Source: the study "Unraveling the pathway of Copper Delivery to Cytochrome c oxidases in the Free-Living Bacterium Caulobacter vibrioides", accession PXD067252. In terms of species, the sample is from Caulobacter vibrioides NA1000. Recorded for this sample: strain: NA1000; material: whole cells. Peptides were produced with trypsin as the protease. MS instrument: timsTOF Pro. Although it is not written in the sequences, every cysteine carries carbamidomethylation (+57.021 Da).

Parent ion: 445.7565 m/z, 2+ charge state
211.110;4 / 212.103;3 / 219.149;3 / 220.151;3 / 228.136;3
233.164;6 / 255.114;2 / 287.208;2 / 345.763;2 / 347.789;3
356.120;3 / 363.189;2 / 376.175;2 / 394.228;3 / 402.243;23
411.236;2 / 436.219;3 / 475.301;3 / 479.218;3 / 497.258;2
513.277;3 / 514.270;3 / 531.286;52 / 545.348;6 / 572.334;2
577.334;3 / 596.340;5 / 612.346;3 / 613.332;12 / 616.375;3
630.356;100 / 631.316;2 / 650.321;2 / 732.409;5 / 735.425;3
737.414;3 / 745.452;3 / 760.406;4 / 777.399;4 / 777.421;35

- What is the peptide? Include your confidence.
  {"LFVELNR": "firm"}

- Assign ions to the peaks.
  228.14  internal LN
233.16  a2
402.24  y3
513.28  y4-H2O
514.27  y4-NH3
531.29  y4
612.35  y5-H2O
613.33  y5-NH3
630.36  y5
760.41  y6-NH3
777.42  y6

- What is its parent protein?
  Cell division ATP-binding protein FtsE (ftsE, A0A0H3CBQ9), residues 192 to 198.

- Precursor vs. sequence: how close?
  Error in ppm: -4.2 (calculated m/z 445.7584).